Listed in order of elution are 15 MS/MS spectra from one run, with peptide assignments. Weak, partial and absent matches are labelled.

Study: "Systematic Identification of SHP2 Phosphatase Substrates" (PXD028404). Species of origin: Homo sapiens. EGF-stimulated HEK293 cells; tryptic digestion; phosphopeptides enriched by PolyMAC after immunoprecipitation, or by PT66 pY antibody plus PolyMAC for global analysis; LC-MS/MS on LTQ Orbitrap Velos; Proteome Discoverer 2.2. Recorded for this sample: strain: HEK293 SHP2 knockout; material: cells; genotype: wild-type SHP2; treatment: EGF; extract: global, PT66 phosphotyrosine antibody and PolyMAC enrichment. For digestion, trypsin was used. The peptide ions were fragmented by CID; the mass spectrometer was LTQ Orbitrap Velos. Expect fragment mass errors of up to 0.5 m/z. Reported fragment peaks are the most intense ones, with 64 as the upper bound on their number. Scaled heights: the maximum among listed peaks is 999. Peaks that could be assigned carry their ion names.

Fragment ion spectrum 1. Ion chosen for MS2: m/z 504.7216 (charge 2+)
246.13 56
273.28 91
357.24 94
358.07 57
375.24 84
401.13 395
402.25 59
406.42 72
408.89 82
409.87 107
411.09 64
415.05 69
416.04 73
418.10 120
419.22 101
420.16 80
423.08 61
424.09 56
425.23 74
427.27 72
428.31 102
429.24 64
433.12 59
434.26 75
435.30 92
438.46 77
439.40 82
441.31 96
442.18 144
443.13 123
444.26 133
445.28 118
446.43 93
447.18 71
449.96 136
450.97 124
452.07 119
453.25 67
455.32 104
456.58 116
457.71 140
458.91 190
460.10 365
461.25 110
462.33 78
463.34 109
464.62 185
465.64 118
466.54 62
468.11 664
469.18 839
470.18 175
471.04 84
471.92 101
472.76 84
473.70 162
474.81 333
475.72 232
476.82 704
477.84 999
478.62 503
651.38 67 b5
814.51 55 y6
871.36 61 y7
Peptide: HGVY[Phospho]NPNK 0.90
Protein match: Malate dehydrogenase, mitochondrial (MDH2, P40926)
Position in protein: 158-165
Protein's organism: Homo sapiens

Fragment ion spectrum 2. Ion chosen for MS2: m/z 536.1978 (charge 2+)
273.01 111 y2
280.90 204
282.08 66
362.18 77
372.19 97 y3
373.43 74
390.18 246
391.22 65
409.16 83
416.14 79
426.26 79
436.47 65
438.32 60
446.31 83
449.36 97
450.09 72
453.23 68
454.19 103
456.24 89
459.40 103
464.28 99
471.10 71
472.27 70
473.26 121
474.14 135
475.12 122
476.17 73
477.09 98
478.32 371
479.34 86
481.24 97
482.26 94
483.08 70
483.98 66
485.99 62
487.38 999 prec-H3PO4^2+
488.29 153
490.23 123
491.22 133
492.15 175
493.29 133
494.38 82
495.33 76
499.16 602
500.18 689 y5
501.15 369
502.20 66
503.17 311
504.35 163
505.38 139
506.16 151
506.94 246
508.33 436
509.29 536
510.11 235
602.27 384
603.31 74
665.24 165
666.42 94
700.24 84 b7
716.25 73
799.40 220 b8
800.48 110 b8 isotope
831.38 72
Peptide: SPEEEGAVS[Phospho]S 0.80

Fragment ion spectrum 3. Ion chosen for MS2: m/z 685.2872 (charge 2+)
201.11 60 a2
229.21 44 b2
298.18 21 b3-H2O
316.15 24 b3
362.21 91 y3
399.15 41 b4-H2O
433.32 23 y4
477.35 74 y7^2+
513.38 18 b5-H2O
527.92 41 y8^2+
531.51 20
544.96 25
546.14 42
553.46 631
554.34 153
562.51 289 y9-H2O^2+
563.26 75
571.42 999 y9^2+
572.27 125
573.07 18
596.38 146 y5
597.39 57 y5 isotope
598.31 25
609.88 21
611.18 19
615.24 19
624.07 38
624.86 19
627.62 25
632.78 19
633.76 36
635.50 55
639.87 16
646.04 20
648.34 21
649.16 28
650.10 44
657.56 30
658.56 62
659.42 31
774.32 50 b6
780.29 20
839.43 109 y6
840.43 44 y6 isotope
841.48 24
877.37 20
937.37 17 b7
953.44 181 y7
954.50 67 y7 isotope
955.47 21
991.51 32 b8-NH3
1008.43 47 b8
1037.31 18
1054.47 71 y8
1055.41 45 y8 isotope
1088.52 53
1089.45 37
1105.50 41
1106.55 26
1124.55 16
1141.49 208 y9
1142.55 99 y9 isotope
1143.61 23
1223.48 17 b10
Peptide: DISTNY[Phospho]YASQK 0.98
Protein match: Endoplasmin (HSP90B1, P14625)
Position in protein: 672-682
Protein's organism: Homo sapiens

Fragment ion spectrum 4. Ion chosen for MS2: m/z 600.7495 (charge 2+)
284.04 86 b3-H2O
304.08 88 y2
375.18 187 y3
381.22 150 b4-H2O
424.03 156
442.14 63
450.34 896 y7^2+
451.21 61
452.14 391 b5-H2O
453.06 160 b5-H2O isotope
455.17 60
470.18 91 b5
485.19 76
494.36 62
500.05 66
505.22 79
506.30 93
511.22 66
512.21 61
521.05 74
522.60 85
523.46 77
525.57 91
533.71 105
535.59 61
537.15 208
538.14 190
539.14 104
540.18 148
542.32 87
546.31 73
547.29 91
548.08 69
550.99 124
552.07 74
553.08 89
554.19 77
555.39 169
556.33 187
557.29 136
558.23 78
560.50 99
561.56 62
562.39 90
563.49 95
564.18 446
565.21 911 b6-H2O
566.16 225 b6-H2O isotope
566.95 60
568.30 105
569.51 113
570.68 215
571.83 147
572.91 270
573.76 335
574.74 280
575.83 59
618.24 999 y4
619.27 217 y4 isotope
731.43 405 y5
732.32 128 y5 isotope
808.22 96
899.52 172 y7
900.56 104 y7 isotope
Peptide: EGDPAIY[Phospho]AER 0.99
Protein match: Testin (TES, Q9UGI8)
Position in protein: 245-254
Protein's organism: Homo sapiens

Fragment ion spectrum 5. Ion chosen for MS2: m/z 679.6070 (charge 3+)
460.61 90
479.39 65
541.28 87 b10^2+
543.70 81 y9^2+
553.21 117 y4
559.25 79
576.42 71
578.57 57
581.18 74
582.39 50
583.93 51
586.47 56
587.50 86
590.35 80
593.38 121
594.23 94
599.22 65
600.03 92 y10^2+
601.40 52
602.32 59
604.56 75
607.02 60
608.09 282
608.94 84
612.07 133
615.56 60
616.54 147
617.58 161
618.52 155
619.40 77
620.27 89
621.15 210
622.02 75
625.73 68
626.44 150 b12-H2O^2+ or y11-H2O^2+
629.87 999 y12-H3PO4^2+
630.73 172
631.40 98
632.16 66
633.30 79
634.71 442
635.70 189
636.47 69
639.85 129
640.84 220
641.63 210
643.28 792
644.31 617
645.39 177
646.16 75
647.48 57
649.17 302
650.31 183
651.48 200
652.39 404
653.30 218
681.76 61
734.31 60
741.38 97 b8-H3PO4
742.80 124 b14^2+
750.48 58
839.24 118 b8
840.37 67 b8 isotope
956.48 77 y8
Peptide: AES[Phospho]PESSAIESTQST[Phospho]PQK 0.80

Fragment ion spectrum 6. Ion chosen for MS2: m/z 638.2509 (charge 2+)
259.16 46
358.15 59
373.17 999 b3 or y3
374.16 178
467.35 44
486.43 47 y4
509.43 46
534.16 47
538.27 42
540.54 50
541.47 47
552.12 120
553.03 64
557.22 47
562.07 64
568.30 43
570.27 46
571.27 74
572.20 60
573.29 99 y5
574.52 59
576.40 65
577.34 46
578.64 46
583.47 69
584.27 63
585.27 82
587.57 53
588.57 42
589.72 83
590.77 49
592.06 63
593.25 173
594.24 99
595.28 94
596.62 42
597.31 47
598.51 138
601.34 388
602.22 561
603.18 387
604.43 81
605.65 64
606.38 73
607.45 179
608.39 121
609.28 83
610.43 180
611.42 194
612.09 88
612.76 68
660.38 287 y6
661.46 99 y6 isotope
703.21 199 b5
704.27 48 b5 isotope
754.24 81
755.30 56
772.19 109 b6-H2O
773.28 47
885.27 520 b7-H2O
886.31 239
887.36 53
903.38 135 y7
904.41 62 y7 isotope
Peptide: [Gln->pyro-Glu]-QM[Oxidation]NY[Phospho]SSLPEK 0.99
Protein match: Ras-related protein Rap-2c (RAP2C, Q9Y3L5)
Position in protein: 163-172
Protein's organism: Homo sapiens

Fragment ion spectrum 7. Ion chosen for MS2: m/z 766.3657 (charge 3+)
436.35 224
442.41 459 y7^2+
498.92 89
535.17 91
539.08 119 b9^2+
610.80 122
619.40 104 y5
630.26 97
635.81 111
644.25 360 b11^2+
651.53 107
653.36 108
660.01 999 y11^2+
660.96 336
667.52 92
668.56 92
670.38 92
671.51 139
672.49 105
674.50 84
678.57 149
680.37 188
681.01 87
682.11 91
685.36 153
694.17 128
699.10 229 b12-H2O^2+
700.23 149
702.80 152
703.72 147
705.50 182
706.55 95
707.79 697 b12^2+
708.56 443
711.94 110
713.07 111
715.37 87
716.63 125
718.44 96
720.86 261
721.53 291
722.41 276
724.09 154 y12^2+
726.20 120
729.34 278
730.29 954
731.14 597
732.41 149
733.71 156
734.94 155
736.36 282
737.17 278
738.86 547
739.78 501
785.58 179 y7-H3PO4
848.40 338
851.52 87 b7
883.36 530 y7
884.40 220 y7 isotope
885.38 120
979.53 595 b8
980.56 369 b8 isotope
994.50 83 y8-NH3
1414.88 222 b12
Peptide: LQQQHSEQPPLQPS[Phospho]PVM[Oxidation]TR 0.70; LQQQHSEQPPLQPSPVM[Oxidation]T[Phospho]R 0.20
Positional isomers that this scan does not fully resolve.
Protein match: Torsin-1A-interacting protein 1 (TOR1AIP1, Q5JTV8)
Position in protein: 130-148
Protein's organism: Homo sapiens

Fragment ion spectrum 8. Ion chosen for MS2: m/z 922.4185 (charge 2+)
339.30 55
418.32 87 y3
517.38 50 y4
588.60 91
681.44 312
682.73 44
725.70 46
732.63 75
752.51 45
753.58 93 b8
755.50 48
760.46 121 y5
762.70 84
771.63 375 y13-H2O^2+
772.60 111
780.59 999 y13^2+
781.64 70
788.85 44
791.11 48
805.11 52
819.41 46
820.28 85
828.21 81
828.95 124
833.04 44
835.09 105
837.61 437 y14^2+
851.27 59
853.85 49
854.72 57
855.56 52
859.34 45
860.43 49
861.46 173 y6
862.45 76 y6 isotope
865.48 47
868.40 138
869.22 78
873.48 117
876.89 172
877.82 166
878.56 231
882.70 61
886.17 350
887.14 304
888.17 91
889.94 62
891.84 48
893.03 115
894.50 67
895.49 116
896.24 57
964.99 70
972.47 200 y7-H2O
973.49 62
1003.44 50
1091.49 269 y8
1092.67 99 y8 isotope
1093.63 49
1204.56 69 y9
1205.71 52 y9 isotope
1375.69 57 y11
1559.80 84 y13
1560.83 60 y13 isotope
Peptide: VANPSGNLTETY[Phospho]VQDR 0.95
Protein match: Filamin-A (FLNA, P21333)
Position in protein: 1297-1312
Protein's organism: Homo sapiens

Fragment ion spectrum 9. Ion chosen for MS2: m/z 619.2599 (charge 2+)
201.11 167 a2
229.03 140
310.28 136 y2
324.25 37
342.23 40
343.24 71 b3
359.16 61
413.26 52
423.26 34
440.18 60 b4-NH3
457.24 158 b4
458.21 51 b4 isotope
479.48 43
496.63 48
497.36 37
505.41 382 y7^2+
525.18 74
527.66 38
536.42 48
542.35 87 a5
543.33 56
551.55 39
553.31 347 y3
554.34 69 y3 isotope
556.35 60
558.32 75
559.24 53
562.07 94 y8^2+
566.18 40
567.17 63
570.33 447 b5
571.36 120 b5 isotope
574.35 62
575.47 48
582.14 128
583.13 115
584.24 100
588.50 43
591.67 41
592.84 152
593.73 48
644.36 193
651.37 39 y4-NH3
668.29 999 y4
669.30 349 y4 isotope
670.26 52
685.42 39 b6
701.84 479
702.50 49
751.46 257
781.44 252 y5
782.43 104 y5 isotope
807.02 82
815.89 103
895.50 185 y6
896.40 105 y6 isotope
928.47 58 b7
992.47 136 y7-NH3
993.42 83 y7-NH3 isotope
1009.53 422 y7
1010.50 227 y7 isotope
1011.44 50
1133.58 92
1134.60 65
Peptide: DINNIDY[Phospho]YK 0.98
Protein match: Fibroblast growth factor receptor 2 (FGFR2, P21802)
Position in protein: 650-658
Protein's organism: Homo sapiens

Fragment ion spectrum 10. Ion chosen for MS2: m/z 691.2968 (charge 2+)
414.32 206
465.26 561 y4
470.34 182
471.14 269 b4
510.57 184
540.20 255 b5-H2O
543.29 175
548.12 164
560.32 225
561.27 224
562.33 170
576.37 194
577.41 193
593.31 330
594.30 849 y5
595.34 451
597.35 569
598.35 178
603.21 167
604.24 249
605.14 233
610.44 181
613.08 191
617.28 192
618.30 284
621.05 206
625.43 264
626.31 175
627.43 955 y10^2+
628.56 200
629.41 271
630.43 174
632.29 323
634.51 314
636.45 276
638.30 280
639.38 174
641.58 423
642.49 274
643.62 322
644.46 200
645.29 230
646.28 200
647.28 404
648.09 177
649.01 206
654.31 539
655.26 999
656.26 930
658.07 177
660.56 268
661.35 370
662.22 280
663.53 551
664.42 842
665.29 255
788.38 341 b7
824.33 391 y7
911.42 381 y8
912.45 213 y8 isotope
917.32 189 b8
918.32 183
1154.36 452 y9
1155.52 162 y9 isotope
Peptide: GAVY[Phospho]SMVEFNGK 0.99
Protein match: DNA damage-binding protein 1 (DDB1, Q16531)
Position in protein: 868-879
Protein's organism: Homo sapiens

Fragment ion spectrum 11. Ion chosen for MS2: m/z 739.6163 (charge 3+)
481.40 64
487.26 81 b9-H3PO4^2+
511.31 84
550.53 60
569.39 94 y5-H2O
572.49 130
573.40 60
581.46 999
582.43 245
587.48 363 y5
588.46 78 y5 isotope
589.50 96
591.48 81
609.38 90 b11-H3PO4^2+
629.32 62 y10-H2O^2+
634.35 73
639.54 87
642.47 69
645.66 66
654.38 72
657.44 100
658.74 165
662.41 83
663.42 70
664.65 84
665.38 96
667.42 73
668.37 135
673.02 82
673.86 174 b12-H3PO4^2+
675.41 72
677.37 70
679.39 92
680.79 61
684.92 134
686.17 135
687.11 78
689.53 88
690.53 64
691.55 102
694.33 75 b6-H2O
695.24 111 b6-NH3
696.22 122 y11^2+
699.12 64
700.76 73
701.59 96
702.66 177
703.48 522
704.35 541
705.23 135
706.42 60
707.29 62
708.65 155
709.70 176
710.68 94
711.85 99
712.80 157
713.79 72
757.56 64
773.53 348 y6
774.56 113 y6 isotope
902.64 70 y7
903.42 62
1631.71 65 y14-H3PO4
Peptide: M[Oxidation]PQDGS[Phospho]DDEDEEWPTLEK 0.90
Protein match: Bystin (BYSL, Q13895)
Position in protein: 93-110
Protein's organism: Homo sapiens

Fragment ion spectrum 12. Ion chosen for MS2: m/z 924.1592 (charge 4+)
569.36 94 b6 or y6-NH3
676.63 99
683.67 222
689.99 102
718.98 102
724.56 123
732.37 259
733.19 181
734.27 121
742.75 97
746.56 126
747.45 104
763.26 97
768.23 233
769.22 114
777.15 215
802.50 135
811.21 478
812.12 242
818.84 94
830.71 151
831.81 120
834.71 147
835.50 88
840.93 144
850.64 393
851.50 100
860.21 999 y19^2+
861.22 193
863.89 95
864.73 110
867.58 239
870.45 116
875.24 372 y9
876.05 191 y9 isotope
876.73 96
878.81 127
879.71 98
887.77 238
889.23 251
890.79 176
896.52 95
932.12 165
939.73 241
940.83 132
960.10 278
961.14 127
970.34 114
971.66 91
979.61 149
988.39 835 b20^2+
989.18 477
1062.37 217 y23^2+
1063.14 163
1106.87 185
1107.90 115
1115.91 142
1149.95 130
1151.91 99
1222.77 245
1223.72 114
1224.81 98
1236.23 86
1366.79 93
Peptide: [+42.0106]-AEPSAATQSHSISSSSFGAEPSAPGGGGS[+79.9663]PGAC[+58.0055]PALGTK 0.90
Protein match: Reticulon-3 (RTN3, O95197)
Position in protein: 2-40
Protein's organism: Homo sapiens

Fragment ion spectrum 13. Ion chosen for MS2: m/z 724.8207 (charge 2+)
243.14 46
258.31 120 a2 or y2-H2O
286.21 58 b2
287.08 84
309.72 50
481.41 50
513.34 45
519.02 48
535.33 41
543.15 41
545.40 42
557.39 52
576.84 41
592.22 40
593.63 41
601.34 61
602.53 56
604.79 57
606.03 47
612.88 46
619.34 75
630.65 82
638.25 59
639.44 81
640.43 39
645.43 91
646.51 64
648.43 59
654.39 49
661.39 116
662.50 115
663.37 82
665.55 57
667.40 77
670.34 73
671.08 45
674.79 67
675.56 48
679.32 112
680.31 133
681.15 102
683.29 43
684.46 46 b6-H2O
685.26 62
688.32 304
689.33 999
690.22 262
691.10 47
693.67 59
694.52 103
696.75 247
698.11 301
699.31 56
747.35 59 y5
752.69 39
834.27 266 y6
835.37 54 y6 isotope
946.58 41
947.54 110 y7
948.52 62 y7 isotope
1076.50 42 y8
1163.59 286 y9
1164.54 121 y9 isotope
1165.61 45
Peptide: WVSELSY[Phospho]VEEK 0.75; WVSELS[Phospho]YVEEK 0.15
Positional isomers that this scan does not fully resolve.
Protein match: Pericentriolar material 1 protein (PCM1, Q15154)
Position in protein: 986-996
Protein's organism: Homo sapiens

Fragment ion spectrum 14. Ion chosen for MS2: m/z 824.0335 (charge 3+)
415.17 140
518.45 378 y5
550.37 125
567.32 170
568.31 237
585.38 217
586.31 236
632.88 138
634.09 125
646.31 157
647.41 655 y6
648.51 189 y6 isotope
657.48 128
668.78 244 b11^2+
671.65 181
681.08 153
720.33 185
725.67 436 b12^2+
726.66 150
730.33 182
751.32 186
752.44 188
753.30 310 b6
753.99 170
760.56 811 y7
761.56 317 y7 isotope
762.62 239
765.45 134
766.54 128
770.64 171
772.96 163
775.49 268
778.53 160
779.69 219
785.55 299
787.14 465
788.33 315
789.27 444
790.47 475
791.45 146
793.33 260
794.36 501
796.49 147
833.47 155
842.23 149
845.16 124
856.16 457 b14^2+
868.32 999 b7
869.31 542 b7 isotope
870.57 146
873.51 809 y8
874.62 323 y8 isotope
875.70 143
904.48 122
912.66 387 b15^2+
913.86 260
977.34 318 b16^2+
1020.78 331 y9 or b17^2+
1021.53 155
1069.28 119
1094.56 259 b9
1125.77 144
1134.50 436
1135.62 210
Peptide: SHY[Phospho]ADVDPENQNFLLESNLGK 0.80; S[Phospho]HYADVDPENQNFLLESNLGK 0.05
Positional isomers that this scan does not fully resolve.
Protein match: Sodium-coupled neutral amino acid symporter 2 (SLC38A2, Q96QD8)
Position in protein: 39-59
Protein's organism: Homo sapiens

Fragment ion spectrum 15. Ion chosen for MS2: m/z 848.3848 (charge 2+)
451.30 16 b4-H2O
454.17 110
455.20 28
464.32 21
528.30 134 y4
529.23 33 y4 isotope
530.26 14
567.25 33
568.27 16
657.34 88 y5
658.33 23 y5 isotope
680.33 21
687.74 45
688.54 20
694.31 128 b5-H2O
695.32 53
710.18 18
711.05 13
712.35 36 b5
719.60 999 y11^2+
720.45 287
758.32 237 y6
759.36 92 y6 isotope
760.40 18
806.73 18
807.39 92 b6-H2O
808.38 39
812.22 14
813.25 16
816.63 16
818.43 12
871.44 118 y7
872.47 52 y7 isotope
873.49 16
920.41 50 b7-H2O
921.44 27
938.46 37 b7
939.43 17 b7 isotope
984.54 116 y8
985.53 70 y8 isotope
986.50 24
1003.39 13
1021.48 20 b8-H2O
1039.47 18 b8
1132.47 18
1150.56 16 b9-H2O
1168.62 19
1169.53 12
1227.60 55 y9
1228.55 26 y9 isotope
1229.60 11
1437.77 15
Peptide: EEPIY[Phospho]IITEYM[Oxidation]AK 0.99
Protein match: Tyrosine-protein kinase Lyn (LYN, P07948)
Position in protein: 312-324
Protein's organism: Homo sapiens